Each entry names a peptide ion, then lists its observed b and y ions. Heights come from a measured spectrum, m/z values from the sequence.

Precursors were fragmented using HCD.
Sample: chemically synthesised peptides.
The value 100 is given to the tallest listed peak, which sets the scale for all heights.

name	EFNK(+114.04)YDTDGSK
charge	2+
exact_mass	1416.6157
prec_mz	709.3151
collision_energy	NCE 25
m/e	relative abundance	assignment
147.113	7	y1+
234.145	4	y2+
277.118	9	b2+
291.166	24	y3+
391.161	3	b3+
406.193	13	y4+
507.241	26	y5+
514.238	15	y8++
571.260	59	y9++
622.268	53	y6+
633.299	9	b4+
644.794	18	y10++
785.331	100	y7+
796.362	5	b5+
911.389	4	b6+
1012.437	2	b7+
1027.469	24	y8+
1127.464	5	b8+
1141.512	23	y9+
1271.517	2	b10+

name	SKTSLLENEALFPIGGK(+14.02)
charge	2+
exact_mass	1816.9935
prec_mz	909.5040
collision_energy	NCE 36
m/e	relative abundance	assignment
161.128	4	y1+
216.134	17	b2+
218.150	6	y2+
275.171	26	y3+
317.182	7	b3+
388.255	5	y4+
404.214	4	b4+
485.308	100	y5+
517.298	5	b5+
630.382	3	b6+
632.377	31	y6+
745.461	11	y7+
759.425	2	b7+
816.498	14	y8+
945.540	7	y9+
1059.583	11	y10+
1073.547	2	b10+
1188.626	12	y11+
1301.710	10	y12+
1414.794	2	y13+
1501.826	4	y14+
1602.874	2	y15+

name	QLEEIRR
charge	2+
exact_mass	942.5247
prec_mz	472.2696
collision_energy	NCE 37
m/e	relative abundance	assignment
175.119	100	y1+
242.150	11	b2+
287.177	20	y4++
331.220	4	y2+
351.698	8	y5++
371.193	6	b3+
385.214	7	b6++
408.240	20	y6++
444.304	11	y3+
500.235	3	b4+
573.347	11	y4+
702.389	21	y5+
769.420	14	b6+
815.473	6	y6+

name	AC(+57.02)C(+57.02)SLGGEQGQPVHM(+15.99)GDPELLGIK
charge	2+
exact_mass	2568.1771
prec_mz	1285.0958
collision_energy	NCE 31
m/e	relative abundance	assignment
147.113	7	y1+
232.075	10	b2+
260.197	3	y2+
317.218	29	y3+
392.106	5	b3+
430.302	20	y4+
479.138	5	b4+
543.386	11	y5+
592.222	4	b5+
649.243	4	b6+
706.265	2	b7+
769.482	100	y7+
835.307	5	b8+
884.509	2	y8+
941.530	11	y9+
949.385	2	b18++
963.366	6	b9+
989.489	7	y19++
1020.387	6	b10+
1088.566	6	y10+
1089.547	3	y21++
1148.446	10	b11+
1169.562	4	y22++
1225.625	8	y11+
1344.567	3	b13+
1421.746	16	y13+
1481.626	5	b14+
1606.826	5	y15+
1628.661	2	b15+
1800.710	10	b17+

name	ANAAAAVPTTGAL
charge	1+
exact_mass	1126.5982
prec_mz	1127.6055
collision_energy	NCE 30
m/e	relative abundance	assignment
186.087	3	b2+
203.139	2	y2+
257.124	11	b3+
328.162	19	b4+
361.208	9	y4+
399.199	16	b5+
462.256	4	y5+
470.236	38	b6+
559.309	100	y6+
569.304	13	b7+
658.377	11	y7+

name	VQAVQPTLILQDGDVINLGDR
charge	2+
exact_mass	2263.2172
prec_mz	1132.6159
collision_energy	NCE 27
m/e	relative abundance	assignment
175.119	7	y1+
228.134	49	b2+
290.146	2	y2+
299.171	100	b3+
347.167	21	y3+
398.240	50	b4+
460.251	9	y4+
526.298	39	b5+
574.294	23	y5+
623.351	3	b6+
687.378	14	y6+
724.399	4	b7+
786.447	11	y7+
837.483	12	b8+
869.970	24	y16++
901.474	3	y8+
934.000	11	y17++
950.567	13	b9+
958.495	23	y9+
983.534	1	y18++
1019.052	2	y19++
1063.651	5	b10+
1073.522	21	y10+
1191.710	2	b11+
1201.581	24	y11+
1306.737	2	b12+
1314.665	53	y12+
1427.749	26	y13+
1478.785	2	b14+
1540.833	7	y14+
1577.853	1	b15+
1641.881	5	y15+
1690.937	1	b16+
1738.933	88	y16+
1866.992	12	y17+
1966.060	2	y18+

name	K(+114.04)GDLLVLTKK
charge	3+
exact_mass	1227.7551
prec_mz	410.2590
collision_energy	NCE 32
m/e	relative abundance	assignment
147.113	37	y1+
245.173	10	y4++
275.208	42	y2+
294.708	11	y5++
300.167	7	b2+
351.250	3	y6++
376.255	58	y3+
415.194	28	b3+
427.261	14	b7++
489.340	100	y4+
493.816	5	y9++
528.278	65	b4+
588.408	77	y5+
641.362	40	b5+
701.492	12	y6+
740.430	8	b6+
986.624	7	y9+

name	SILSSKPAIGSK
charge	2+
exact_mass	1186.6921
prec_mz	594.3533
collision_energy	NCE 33
m/e	relative abundance	assignment
147.113	12	y1+
201.123	100	b2+
234.145	9	y2+
291.166	20	y3+
314.207	19	b3+
350.721	2	y7++
394.237	5	y8++
401.239	6	b4+
404.250	11	y4+
437.753	32	y9++
475.287	4	y5+
494.295	81	y10++
550.837	6	y11++
572.340	100	y6+
700.435	17	y7+
784.456	1	b8+
787.467	37	y8+
874.499	91	y9+
897.540	2	b9+
954.562	1	b10+
987.583	69	y10+

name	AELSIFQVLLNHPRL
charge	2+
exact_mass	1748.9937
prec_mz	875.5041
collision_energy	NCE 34
m/e	relative abundance	assignment
132.102	2	y1+
201.087	68	b2+
288.203	4	y2+
314.171	36	b3+
385.256	70	y3+
401.203	37	b4+
431.767	1	y7++
481.301	2	y8++
514.287	9	b5+
522.315	31	y4+
545.330	2	y9++
618.864	10	y10++
636.358	39	y5+
661.356	3	b6+
675.406	3	y11++
718.922	4	y12++
749.442	50	y6+
775.464	3	y13++
789.414	3	b7+
862.526	73	y7+
888.483	5	b8+
961.594	56	y8+
1001.567	2	b9+
1089.653	56	y9+
1236.721	100	y10+
1349.805	18	y11+
1365.753	2	b12+
1436.837	23	y12+
1549.921	4	y13+

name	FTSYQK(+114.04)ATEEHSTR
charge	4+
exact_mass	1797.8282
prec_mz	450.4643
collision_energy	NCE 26
m/e	relative abundance	assignment
175.119	3	y1+
249.123	29	b2+
250.632	10	y4++
276.167	4	y2+
315.154	13	y5++
336.155	3	b3+
363.199	21	y3+
379.675	10	y6++
391.527	17	y9+++
430.199	60	y7++
434.213	13	y10+++
435.211	5	b6++
465.717	100	y8++
488.567	42	y11+++
500.258	18	y4+
517.578	95	y12+++
521.254	2	b8++
551.261	76	y13+++
585.775	3	b9++
586.786	59	y9++
627.277	6	b5+
629.300	14	y5+
650.816	32	y10++
732.347	21	y11++
758.343	9	y6+
775.863	5	y12++
859.390	8	y7+
869.415	1	b6+
930.428	4	y8+

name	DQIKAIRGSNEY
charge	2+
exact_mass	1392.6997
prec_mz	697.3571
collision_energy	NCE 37
m/e	relative abundance	assignment
182.081	9	y1+
244.093	100	b2+
357.177	4	b3+
485.272	2	b4+
519.272	3	y9++
542.299	1	b10++
556.309	5	b5+
725.321	12	y6+
838.405	20	y7+
909.442	71	y8+
969.548	3	b9+
1037.537	75	y9+
1083.591	3	b10+
1150.621	26	y10+
1212.633	1	b11+